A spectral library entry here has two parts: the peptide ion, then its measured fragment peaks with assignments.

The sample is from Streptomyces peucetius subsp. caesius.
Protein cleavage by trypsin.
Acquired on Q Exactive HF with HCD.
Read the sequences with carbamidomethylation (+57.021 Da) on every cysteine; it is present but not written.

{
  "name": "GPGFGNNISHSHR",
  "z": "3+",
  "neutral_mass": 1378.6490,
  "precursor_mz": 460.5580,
  "peaks": {"110.07": [16, "immonium H"], "112.09": [11, "immonium R-NH3"], "116.07": 6, "117.10": 8, "120.08": [30, "immonium F"], "127.09": [100, "a2"], "129.10": 14, "155.08": [53, "b2"], "158.09": [8, "y1-NH3"], "159.09": 15, "161.09": 8, "169.13": 13, "172.07": [13, "internal GN"], "175.12": [55, "y1"], "177.10": [20, "internal GF-CO"], "194.70": 5, "205.10": [15, "internal GF"], "212.07": 7, "212.10": [23, "b3"], "224.92": 13, "232.14": 13, "269.09": 7, "301.51": 14, "312.18": [7, "y2"], "331.17": 8, "361.18": 12, "399.21": [29, "y3"], "425.72": [8, "y7 2+"], "482.74": [9, "y8 2+"], "502.26": 8, "502.74": [8, "y9-NH3 2+"], "511.25": [22, "y9 2+"], "536.27": [32, "y4"], "561.63": 13, "575.27": 8, "596.28": 9, "604.78": [11, "y11-NH3 2+"], "605.29": [10, "y5-H2O"], "613.30": [15, "y11 2+"], "623.30": [73, "y5"], "674.35": 24, "736.39": [17, "y6"], "850.42": 12, "892.40": 8}
}
Estimated probability: 99%

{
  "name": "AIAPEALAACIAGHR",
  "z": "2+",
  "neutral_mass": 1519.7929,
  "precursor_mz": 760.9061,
  "peaks": {"110.07": [17, "immonium H"], "120.08": 64, "129.10": 25, "136.08": 19, "140.07": 6, "141.10": [12, "internal AP-CO"], "143.12": 7, "157.13": [54, "a2"], "159.09": 7, "169.10": [16, "internal AP"], "173.13": 9, "175.12": [46, "y1"], "183.15": 8, "185.09": 7, "185.13": [64, "b2"], "187.07": 7, "191.12": 9, "195.08": 9, "199.11": [21, "internal PE-CO"], "201.09": [7, "internal EA"], "201.12": 9, "204.13": 8, "211.15": 8, "213.09": 23, "215.14": 6, "219.11": 7, "227.10": [46, "internal PE"], "238.12": 8, "244.09": 7, "254.15": 6, "256.17": [31, "b3"], "276.13": 8, "284.12": 18, "298.14": [67, "internal APE"], "302.14": 8, "326.17": 6, "327.20": [11, "internal ALAA"], "369.19": 11, "383.23": 10, "411.23": [16, "internal IAPE"], "415.19": 7, "440.24": [16, "y4"], "454.27": [14, "a5"], "482.26": [16, "b5"], "553.31": 21, "624.33": 6, "633.33": [38, "y12 2+"], "668.85": [9, "y13 2+"], "713.35": [34, "y6"], "784.39": [50, "y7"], "829.37": 100, "855.43": [83, "y8"], "940.52": 7, "944.39": 16, "968.51": [37, "y9"], "1039.55": [33, "y10"], "1055.43": 8, "1072.46": 10, "1082.56": 17, "1168.58": [15, "y11"], "1195.64": 6, "1219.51": 7, "1265.65": [43, "y12"], "1336.68": [8, "y13"]}
}
Estimated probability: 99%

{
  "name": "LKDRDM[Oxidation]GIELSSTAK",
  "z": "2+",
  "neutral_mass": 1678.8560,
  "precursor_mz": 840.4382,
  "peaks": {"122.59": 4, "129.10": [41, "y1-H2O"], "130.09": [11, "y1-NH3"], "133.53": 6, "147.11": [15, "y1"], "169.10": 4, "175.12": 12, "197.66": 4, "200.14": [17, "y2-H2O"], "218.15": [14, "y2"], "225.34": 10, "225.37": 11, "301.50": 7, "319.20": [7, "y3"], "356.56": 5, "368.18": 5, "406.23": [8, "y4"], "493.26": [10, "y5"], "592.14": 5, "605.83": 6, "606.34": [9, "y6"], "628.34": [9, "b5"], "711.46": 6, "735.38": [7, "y7"], "808.44": [100, "precursor-CH4SO 2+"], "822.49": 15, "823.46": 7, "831.43": [11, "precursor-H2O 2+"], "1010.52": [9, "b9-CH4SO"], "1043.87": 6, "1074.52": [6, "b9"]}
}
Estimated probability: 99%

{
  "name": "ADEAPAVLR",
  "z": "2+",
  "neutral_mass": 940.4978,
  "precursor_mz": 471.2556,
  "peaks": {"70.07": [57, "immonium P"], "72.08": [68, "immonium V"], "84.04": [14, "immonium E-H2O"], "84.08": 58, "86.10": [82, "immonium L/I"], "101.07": 18, "102.06": [17, "immonium E"], "110.07": 37, "112.09": [10, "immonium R-NH3"], "115.09": 10, "116.07": 12, "117.07": 10, "120.08": 9, "129.10": 100, "130.09": 16, "136.08": 10, "141.07": 17, "141.10": 10, "143.08": 6, "143.12": 9, "145.06": 13, "147.11": 24, "157.13": 9, "158.09": [10, "y1-NH3"], "159.08": [16, "a2"], "169.10": 9, "169.13": 7, "173.13": 9, "175.12": [56, "y1"], "183.11": 10, "185.16": 17, "186.09": 9, "186.12": 9, "187.07": [31, "b2"], "187.11": 8, "189.09": 9, "200.14": 11, "201.12": 17, "204.13": 10, "213.16": 9, "223.16": 6, "227.10": 6, "229.12": 6, "245.08": 7, "251.15": 10, "254.15": 6, "261.16": 9, "271.18": [6, "y2-NH3"], "272.17": 8, "278.18": [19, "y5 2+"], "288.20": [7, "y2"], "316.11": [17, "b3"], "458.31": [7, "y4"], "463.22": 12, "463.73": 7, "493.27": 7, "555.36": [51, "y5"], "560.28": 6, "569.34": 12, "626.40": [12, "y6"], "629.33": 14, "675.31": 8, "755.44": [6, "y7"], "788.40": 8}
}
Estimated probability: 99%